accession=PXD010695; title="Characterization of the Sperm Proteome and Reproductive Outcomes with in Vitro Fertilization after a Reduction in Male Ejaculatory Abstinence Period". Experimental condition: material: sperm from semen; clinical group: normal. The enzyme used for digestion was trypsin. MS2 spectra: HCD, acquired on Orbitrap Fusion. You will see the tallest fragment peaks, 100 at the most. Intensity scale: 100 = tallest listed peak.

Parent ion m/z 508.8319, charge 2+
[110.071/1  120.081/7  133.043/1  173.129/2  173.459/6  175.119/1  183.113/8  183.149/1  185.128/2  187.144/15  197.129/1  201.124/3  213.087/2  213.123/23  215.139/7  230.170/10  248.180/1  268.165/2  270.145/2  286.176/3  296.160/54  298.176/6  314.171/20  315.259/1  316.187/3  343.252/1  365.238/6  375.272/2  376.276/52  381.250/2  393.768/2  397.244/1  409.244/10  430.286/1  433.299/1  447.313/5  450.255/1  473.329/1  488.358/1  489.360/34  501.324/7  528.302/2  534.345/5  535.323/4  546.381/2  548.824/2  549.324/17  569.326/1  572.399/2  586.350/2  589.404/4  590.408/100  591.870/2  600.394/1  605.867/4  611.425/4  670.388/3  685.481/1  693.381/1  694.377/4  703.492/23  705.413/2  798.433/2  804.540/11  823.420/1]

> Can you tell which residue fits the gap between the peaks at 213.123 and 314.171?
Here the gap is 101.048, a match for threonine (T) with its residue mass of 101.048.

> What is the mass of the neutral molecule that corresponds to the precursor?
1015.649 Da, found by subtracting 1.00728 from the m/z and multiplying the difference by 2.

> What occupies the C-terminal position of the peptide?
That is lysine (K).

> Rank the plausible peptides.
(+42.01)-AVTITLK(+229.16)
Confidence in the match: 0.99
Alternative assignments: none found

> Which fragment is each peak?
173.129: int VT-28, 183.113: int VT-18, 185.128: a2, 187.144: int TI-28, 197.129: int TI-18, 201.124: int VT, 213.123: b2, 215.139: int TI, 230.170: tag ion, 286.176: a3, 296.160: b3-18, 298.176: int TIT-18, 314.171: b3, 316.187: int TIT, 376.276: y1, 393.768: y5-18^2+, 409.244: b4-18, 489.360: y2, 528.302: b5, 572.399: y3-18, 590.408: y3, 685.481: y4-18, 703.492: y4, 804.540: y5

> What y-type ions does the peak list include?
y1, y2, y3, y4 and y5.

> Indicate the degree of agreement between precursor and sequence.
Calc. m/z 508.8313, error +1.2 ppm.

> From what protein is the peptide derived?
UV excision repair protein RAD23 homolog A (RAD23A, P54725), residues 2 to 8.

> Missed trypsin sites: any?
No site was missed.